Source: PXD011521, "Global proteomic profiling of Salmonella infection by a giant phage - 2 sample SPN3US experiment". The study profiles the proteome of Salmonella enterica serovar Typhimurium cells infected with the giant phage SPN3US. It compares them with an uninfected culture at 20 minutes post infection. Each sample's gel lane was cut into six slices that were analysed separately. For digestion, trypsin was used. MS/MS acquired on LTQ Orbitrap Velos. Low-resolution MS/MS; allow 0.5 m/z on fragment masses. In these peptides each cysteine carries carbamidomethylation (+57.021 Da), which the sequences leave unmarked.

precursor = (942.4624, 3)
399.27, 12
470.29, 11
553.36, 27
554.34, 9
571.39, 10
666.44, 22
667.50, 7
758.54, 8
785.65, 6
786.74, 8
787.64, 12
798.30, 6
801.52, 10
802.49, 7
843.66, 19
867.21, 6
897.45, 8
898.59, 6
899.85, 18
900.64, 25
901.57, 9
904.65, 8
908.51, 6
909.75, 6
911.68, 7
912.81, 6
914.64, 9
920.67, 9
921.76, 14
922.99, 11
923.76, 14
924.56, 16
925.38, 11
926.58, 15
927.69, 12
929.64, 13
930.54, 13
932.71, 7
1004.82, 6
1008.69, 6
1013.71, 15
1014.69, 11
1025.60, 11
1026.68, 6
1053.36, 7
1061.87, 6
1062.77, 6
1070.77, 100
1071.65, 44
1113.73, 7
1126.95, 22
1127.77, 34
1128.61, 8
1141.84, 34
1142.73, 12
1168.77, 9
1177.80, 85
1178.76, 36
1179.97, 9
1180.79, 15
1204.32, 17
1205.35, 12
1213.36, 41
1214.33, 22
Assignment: LGAMVTINQVIDQETAQLVAEEMGHK
Probability correct: 90%
Molecular formula: C120H201N33O41S2
Monoisotopic mass: 2824.4099 Da
Intensity explained: 31%
Backbone bonds with an ion: 4 of 25
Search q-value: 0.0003
Precursor neutral mass: 2824.365 Da
Ion assignments: y7 = 801.52 | y8 +V = 900.64 | y10 +QL = 1141.84 | y19 2+ = 1070.77 | y19-H2O 2+ = 1061.87 | b9-NH3 = 911.68 | y9 or y18 2+ = 1013.71 | b22-H2O 2+ or y21-H2O 2+ = 1168.77 | y21 2+ or b22 2+ = 1177.80 | y8 M+1 = 901.57 | y10 M+1 = 1142.73